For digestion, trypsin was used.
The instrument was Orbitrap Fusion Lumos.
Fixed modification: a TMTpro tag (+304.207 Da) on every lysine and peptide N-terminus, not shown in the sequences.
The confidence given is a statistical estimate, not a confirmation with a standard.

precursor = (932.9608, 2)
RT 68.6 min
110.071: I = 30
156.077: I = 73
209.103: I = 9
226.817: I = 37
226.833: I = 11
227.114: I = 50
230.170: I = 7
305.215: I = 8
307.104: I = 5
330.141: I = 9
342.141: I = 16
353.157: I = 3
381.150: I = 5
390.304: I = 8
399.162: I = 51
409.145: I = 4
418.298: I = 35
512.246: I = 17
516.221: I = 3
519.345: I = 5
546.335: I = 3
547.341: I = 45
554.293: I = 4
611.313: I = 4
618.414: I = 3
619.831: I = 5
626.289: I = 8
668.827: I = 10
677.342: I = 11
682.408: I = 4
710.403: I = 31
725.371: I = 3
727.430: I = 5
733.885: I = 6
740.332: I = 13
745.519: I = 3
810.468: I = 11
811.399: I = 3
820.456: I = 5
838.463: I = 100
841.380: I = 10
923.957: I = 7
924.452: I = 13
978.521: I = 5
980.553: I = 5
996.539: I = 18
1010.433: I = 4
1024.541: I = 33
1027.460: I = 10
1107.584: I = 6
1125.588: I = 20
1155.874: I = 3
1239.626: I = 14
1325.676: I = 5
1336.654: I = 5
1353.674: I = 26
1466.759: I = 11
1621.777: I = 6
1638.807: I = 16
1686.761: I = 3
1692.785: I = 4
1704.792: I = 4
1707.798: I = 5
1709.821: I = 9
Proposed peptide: LEYQWTNNIGDAH
Estimated confidence: firm
Also possible: -
PTMs: only the fixed ones
Formula: C77[13C]7H122N20[15N]2O26
Share of listed intensity explained: 79%
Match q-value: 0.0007
Measured neutral mass: 1863.907 Da
What each peak is: 110.071 imm H, 156.077 y1, 209.103 y2-H2O, 227.114 y2, 305.215 tag ion, 330.141 internal-TNN, 342.141 y3, 381.150 y4-H2O, 390.304 a1, 399.162 y4, 418.298 b1, 512.246 y5, 516.221 internal-WTNN, 519.345 a2, 547.341 b2, 626.289 y6, 682.408 a3, 710.403 b3, 740.332 y7, 810.468 a4, 820.456 b4-H2O, 838.463 b4, 841.380 y8, 923.957 p-H2O^2+, 924.452 p-NH3^2+, 1010.433 y9-NH3, 1024.541 b5, 1027.460 y9, 1107.584 b6-H2O, 1125.588 b6, 1239.626 b7, 1325.676 a8, 1336.654 b8-NH3, 1353.674 b8, 1466.759 b9, 1621.777 b11-NH3, 1638.807 b11